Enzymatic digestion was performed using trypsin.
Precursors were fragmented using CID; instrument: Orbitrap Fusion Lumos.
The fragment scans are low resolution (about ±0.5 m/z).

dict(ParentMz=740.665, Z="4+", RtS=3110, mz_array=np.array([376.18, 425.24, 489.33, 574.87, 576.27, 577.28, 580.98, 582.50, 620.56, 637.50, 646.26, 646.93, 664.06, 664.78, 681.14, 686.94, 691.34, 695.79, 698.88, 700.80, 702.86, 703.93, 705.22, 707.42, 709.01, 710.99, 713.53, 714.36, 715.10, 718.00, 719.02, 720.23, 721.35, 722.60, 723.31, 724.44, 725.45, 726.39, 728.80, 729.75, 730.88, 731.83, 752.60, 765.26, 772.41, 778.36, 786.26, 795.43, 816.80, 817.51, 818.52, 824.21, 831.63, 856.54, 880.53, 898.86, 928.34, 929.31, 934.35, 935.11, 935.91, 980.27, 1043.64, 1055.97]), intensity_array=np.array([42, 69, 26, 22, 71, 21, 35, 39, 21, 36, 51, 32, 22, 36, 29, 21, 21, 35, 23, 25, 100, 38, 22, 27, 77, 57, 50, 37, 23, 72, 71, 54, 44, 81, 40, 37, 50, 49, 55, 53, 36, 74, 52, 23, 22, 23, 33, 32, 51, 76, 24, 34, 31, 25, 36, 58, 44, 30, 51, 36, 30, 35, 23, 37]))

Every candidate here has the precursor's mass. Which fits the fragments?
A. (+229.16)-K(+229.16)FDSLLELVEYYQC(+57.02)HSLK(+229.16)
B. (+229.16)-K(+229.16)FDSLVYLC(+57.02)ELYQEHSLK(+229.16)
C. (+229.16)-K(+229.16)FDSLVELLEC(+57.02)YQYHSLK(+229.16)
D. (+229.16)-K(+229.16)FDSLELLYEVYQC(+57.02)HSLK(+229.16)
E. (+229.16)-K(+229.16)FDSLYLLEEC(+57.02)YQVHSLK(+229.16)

A
Match counts for b and y ions: 21 for A, 11 for B, 16 for C, 17 for D and 13 for E.

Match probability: 0.99
Peak identities: 376.18 y1 | 489.33 y2 | 576.27 y3 | 577.28 y3 isotope | 713.53 y4 | 728.80 y9++ | 752.60 b9++ | 778.36 y10++ | 816.80 b10++ | 980.27 b12++ | 1055.97 y15++